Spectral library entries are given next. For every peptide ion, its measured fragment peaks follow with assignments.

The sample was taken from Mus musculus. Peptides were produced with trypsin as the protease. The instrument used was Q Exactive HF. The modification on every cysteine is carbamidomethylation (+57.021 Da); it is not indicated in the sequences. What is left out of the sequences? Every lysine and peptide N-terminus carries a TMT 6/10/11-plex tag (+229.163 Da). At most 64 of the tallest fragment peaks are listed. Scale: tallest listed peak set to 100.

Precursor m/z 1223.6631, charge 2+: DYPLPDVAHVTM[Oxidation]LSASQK
110.0718,20 immonium H
136.0759,3 immonium Y
138.0552,4
173.1497,4
175.1565,3
176.1597,4
183.1494,4 int(PL-CO)
186.1532,4
188.1597,6
209.1037,5 int(AH)
209.1402,5 int(HV-CO)
211.1443,4 int(PL)
213.0873,9 int(PD)
230.1704,70 cleaved tag
237.1348,7 int(HV)
247.1970,4
273.2127,17
284.1606,4
308.1722,9 int(VAH)
312.1555,10 int(PDV)
345.1972,100 b1
376.2760,33 y1
383.1931,8 int(PDVA)
423.2247,3 int(PLPD)
480.2661,42 a2
487.3074,4 y2-NH3
492.2579,11
504.3349,16 y2
508.2609,73 b2
520.2518,15 int(PDVAH)
561.3247,8
591.3232,4
591.3684,25 y3
593.3312,3 int(PLPDVA)
605.3132,50 b3
619.3216,15 b9^2+
662.4047,19 y4
690.4034,32 a4
702.3931,4
718.3984,52 b4
730.3901,6
749.4369,26 y5
829.4606,4
832.9638,4
862.5215,14 y6
919.5425,24
930.4786,50 b6
945.5585,16 y7-CH4SO
1001.5538,5 a7
1028.5870,5
1029.5452,16 b7
1046.6066,38 y8-CH4SO
1100.5840,20 b8
1110.6042,5 y8
1145.6757,16 y9-CH4SO
1191.6584,5 y9-H2O
1192.1605,8
1209.6514,9 a9
1237.6415,11 b9
1282.7344,11 y10-CH4SO
1336.7107,4 b10
1353.7682,7 y11-CH4SO
1452.8405,4 y12-CH4SO
1664.9183,7 y14-CH4SO
Estimated confidence: high

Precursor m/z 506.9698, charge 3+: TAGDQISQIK
101.0717,14 immonium Q
102.0556,7
105.0664,8
110.0718,6
116.0168,6
116.0710,8
117.0007,5
120.0812,15
134.0273,32
158.0270,5
158.0927,10
162.0220,7
171.0767,5
173.1500,5
175.1191,38
176.0376,20
181.0608,6
181.0972,9
185.0381,5
197.1288,11
199.1077,6
203.0486,12
203.1028,7
209.0924,7
213.0871,6
216.0989,9
219.1493,8
221.0595,30
230.1705,43 cleaved tag
231.0434,11
231.0978,16
243.1343,6
247.1438,5
257.1609,14
274.1873,11
314.0807,5
314.1354,5
331.2182,14 b1
332.0908,6
344.1815,5
376.2761,91 y1
376.7115,5
402.2553,17 b2
404.2288,9
421.2566,30
459.2764,25 b3
476.3035,5
489.3603,48 y2
534.3408,42
573.3041,5
574.3042,100 b4
577.3939,6
591.3311,33
600.3920,11 y3-NH3
617.4177,12 y3
645.3742,10
663.3830,18
674.3682,21 a5
687.4230,5 y4-NH3
702.3630,70 b5
704.4512,22 y4
764.4326,20
815.4452,6 b6
851.4614,8
Estimated confidence: high

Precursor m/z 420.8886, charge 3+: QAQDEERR
101.0716,19 immonium Q
102.0555,29 immonium E
110.0719,58
112.0875,32 immonium R-NH3
112.1001,8
115.0871,15
116.0710,9
136.5898,7
155.0817,8
158.0926,17 y1-NH3
164.0821,9
166.1139,32 y2^2+
171.0767,9
173.0923,11
175.1192,100 y1
176.1595,7
179.0927,8
200.1032,8
203.1141,8
221.0957,61
230.1705,71 cleaved tag
230.6354,25 y3^2+
239.1062,46
241.0819,7
247.1970,12
256.6273,8
269.1248,9
269.1525,11
272.1718,7
286.1514,15 y4-H2O^2+
295.1568,23 y4^2+
301.6784,8
302.1810,15
304.1619,10
311.1398,23
313.1533,7
314.1927,14 y2-NH3
330.2344,16 a1
331.2190,16 y2
349.1907,7
357.7032,11
358.2294,53 b1
359.2120,8
361.2022,9
361.7033,21
401.2713,7 a2
428.2358,18
429.2674,34 b2
433.2034,7
443.2374,13 y3-NH3
445.2959,11
446.2921,14
452.2179,7 y7^2+
474.2315,17
501.3075,16
552.7792,8
554.2711,9
557.3256,9 b3
560.2803,9
572.2803,10 y4-NH3
621.3550,11
672.3523,23 b4
687.3058,14 y5-NH3
886.4059,8 y7-NH3
Estimated confidence: high

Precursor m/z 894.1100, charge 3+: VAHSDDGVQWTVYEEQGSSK
101.0714,10 immonium Q
110.0718,9 immonium H
136.0758,19 immonium Y
159.0917,15 immonium W
175.1191,17
176.1597,6
188.1600,6
229.1551,14
230.1703,100 cleaved tag
270.1240,6
293.1134,8 int(YE)
301.2442,7 a1
329.2385,12 b1
344.2133,13
370.1990,7 b5^2+
376.2759,48 y1
387.2561,9
400.2762,13 b2
427.7140,14 b6^2+
456.2250,62 b7^2+
459.2402,65
463.3079,19 y2
475.3444,6
482.7561,9
491.7621,31
505.3199,7
505.7598,21 b8^2+
514.2732,9
530.3146,7
537.3346,13 b3
550.3407,14 y3
569.7888,32 b9^2+
607.3621,41 y4
628.3443,6
639.8191,6
643.3256,12
643.3976,6
662.8279,7 b10^2+
679.8448,6
687.3643,10
704.3493,9 b11-H2O^2+
718.3950,9 y5-NH3
728.4131,11
730.4112,9
735.4205,16 y5
739.3956,12 b5
756.4117,10
758.4019,26
803.4672,19
804.4689,26
854.4197,18 b6
864.4640,17 y6
911.4440,20 b7
982.5142,19 a8
993.5070,13 y7
1010.5126,27 b8
1029.5546,8
1030.5642,21
1138.5681,14 b9
1156.5671,17 y8
1278.6331,9
1327.7396,6
1328.7378,11
1629.8381,6
Estimated confidence: fairly high